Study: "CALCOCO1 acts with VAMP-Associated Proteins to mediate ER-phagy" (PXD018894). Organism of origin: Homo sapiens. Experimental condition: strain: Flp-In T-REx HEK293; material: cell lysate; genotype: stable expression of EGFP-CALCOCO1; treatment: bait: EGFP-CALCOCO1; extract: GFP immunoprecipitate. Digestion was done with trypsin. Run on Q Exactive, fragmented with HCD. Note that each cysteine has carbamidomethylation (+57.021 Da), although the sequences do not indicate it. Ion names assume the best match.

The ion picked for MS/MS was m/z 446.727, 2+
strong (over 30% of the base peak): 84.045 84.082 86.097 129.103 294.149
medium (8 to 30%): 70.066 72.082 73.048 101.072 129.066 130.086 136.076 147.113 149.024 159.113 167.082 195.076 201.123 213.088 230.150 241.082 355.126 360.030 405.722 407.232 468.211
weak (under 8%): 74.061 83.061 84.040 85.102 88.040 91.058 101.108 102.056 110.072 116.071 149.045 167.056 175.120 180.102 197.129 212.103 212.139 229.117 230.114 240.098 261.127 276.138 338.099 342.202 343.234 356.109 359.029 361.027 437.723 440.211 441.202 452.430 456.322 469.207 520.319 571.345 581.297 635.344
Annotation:
147.113,y1 +K
294.149,y2 +M[Oxidation]
407.232,y3 +I
520.319,y4 +L
635.344,y5 +D
129.103,y1-18
130.086,y1-17
230.150,y2-64
276.138,y2-18
343.234,y3-64
571.345,y5-64
240.098,b2-18
241.082,b2-17
355.126,b3-18
356.109,b3-17
468.211,b4-18
581.297,b5-18
101.072,a1
230.114,a2
437.723,prec-18^2
342.202,int DLI
84.045,Imm-E-18
84.082,Imm-K-17
86.097,Imm-L/I
88.040,Imm-D
101.108,Imm-K
102.056,Imm-E
Interpretation: QEDLIM[Oxidation]K
Certainty: 0.99
Mods: oxidation on M6 | Calculated monoisotopic mass: 891.4372 Da | Share of listed intensity explained: 60% | Bond coverage: 5 of 6 | Taxon: Homo sapiens | Measured neutral mass: 891.439 Da | Stretches of unproven order: Q1-E2